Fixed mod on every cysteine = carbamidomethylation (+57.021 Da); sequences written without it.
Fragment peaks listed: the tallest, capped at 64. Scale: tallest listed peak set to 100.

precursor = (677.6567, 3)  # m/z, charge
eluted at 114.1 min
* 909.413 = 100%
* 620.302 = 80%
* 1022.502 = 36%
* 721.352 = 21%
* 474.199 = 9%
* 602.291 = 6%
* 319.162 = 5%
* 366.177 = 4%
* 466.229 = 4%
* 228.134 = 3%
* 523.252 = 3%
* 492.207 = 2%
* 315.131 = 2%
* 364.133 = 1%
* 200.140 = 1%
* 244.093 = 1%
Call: INEASYMSILGMTPGFGDK (very likely, 90%)
PTMs: none
Calculated mass: 2029.9489 Da
Precursor mass error: -0.3 ppm
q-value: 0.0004
From protein: Glutamate dehydrogenase 1, mitochondrial (GLUD1, P00367)
Location: 284-302
Taxon: Homo sapiens
Termini: one end was not made by the enzyme
Order not shown by the fragments: I1-N2, E3-I9, G11-M12, G17-K19
Identified fragments:
mz,ion
319.162,y3
466.229,y4
523.252,y5
620.302,y6
721.352,y7
909.413,y9
1022.502,y10
228.134,b2
602.291,y6-18
200.140,a2
244.093,internal-NE
315.131,internal-NEA
474.199,internal-PGFGD

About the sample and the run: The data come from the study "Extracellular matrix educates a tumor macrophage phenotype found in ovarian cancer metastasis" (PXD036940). Material from Homo sapiens was analysed. The sample: clinical group: ovarian cancer metastasis; extract: ECM enrichment, urea solubilization, trypsin digest. Enzymatic digestion was performed using trypsin. Mass spectrometer used: Q Exactive.